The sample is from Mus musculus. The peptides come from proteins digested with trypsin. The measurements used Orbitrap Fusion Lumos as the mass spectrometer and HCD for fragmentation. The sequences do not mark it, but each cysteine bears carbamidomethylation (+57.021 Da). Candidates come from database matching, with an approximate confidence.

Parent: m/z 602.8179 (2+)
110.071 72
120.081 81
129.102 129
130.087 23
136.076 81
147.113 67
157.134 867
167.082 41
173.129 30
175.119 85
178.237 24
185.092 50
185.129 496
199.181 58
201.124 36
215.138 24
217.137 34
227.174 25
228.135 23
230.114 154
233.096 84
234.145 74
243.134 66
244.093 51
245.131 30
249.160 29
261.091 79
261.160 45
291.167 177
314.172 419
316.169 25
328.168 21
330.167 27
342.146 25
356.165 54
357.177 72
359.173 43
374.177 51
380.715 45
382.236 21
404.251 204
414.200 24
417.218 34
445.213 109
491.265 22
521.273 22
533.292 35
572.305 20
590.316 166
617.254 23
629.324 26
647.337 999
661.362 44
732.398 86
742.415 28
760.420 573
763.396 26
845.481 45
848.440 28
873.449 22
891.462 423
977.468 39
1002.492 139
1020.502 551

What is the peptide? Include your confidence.
AIEMLGGELGSK - firm

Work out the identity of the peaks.
147.113 y_1 +K | 234.145 y_2 +S | 291.167 y_3 +G | 404.251 y_4 +L | 533.292 y_5 +E | 590.316 y_6 +G | 647.337 y_7 +G | 760.420 y_8 +L | 380.715 y_8²⁺ | 891.462 y_9 +M | 1020.502 y_10 +E | 185.129 b_2 +AI | 314.172 b_3 +E | 445.213 b_4 +M | 129.102 y_1-H2O | 130.087 y_1-NH3 | 572.305 y_6-H2O | 629.324 y_7-H2O | 742.415 y_8-H2O | 873.449 y_9-H2O | 1002.492 y_10-H2O | 157.134 a_2 | 417.218 a_4 | 215.138 IE-CO internal | 217.137 ML-CO internal | 228.135 LGG internal | 233.096 EM-CO internal | 243.134 IE internal | 244.093 GGE internal | 245.131 ML internal | 261.091 EM internal | 356.165 IEM-H2O internal | 357.177 LGGE internal | 359.173 MLGG internal | 374.177 IEM internal

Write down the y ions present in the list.
y1, y2, y3, y4, y5, y6, y7, y8, y9 and y10.

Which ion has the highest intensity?
Assignment for m/z 647.337: y_7, i.e. the last 7 residues (GGELGSK), charge 1+.

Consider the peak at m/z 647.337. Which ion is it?
m/z 647.337: y_7, the last 7 residues (GGELGSK), charge 1+.